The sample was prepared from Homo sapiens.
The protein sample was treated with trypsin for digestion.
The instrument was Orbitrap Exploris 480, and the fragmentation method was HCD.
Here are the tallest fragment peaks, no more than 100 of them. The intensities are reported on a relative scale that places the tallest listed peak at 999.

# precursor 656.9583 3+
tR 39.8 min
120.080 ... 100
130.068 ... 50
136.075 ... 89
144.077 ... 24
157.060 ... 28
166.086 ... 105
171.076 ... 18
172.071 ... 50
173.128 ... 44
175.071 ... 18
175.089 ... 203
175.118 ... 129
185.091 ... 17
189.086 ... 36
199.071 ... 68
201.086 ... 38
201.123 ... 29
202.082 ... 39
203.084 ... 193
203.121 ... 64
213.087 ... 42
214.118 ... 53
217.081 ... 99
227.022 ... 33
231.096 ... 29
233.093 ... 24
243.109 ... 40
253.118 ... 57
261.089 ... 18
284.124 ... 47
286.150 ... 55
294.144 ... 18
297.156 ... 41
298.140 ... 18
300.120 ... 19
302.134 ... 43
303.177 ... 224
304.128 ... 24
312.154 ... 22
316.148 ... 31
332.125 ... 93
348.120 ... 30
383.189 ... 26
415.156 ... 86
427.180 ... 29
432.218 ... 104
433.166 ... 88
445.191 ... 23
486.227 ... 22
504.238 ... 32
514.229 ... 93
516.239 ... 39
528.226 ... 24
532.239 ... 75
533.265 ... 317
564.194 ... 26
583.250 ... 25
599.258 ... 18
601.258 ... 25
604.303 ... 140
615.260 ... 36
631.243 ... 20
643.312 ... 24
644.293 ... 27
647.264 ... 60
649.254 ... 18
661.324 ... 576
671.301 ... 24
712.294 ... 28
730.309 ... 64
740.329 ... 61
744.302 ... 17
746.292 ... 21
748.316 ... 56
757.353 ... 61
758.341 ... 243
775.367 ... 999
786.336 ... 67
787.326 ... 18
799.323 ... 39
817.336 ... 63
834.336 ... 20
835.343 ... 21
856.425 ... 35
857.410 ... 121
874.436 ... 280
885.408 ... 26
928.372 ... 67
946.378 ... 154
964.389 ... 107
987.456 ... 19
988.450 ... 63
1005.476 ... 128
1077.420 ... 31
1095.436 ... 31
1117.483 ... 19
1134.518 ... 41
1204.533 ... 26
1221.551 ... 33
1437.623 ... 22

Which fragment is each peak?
{"int. NG-CO": 144.077, "int. TS-H2O": 171.076, "int. NG": 172.071, "int. TV-CO": 173.128, "a2+": 175.089, "y1+": 175.118, "int. TS": 189.086, "int. DT-H2O": 199.071, "int. AE": 201.086, "int. TV": 201.123, "b2+": 203.084, "int. ET-H2O": 213.087, "int. VN": 214.118, "int. DT": 217.081, "int. ET": 231.096, "int. EM-CO": 233.093, "int. NGA": 243.109, "int. EM": 261.089, "int. AET-H2O": 284.124, "y2-NH3+": 286.150, "y5-NH3++": 294.144, "int. TVD-H2O": 298.140, "int. AET": 302.134, "y2+": 303.177, "a3+": 304.128, "int. TVD": 316.148, "b3+": 332.125, "int. SEM": 348.120, "y3+": 432.218, "int. ETVD": 445.191, "b5-H2O+": 514.229, "y4-NH3+": 516.239, "b5+": 532.239, "y4+": 533.265, "y5+": 604.303, "y6-H2O+": 643.312, "y6-NH3+": 644.293, "b6+": 647.264, "y6+": 661.324, "b7-H2O+": 730.309, "b7+": 748.316, "y7-H2O+": 757.353, "y7-NH3+": 758.341, "y7+": 775.367, "b8-H2O+": 817.336, "b8+": 835.343, "y8-H2O+": 856.425, "y8-NH3+": 857.410, "y8+": 874.436, "b9-H2O+": 946.378, "b9+": 964.389, "y9-H2O+": 987.456, "y9-NH3+": 988.450, "y9+": 1005.476, "b10-H2O+": 1077.420, "b10+": 1095.436, "y10-NH3+": 1117.483, "y10+": 1134.518, "y11+": 1221.551, "y13+": 1437.623}

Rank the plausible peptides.
MAETVDTSEMVNGATEQR, probability 99%

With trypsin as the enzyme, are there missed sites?
Zero missed sites.

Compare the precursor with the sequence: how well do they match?
The calculated m/z comes out at 656.9594, for an error of -1.7 ppm.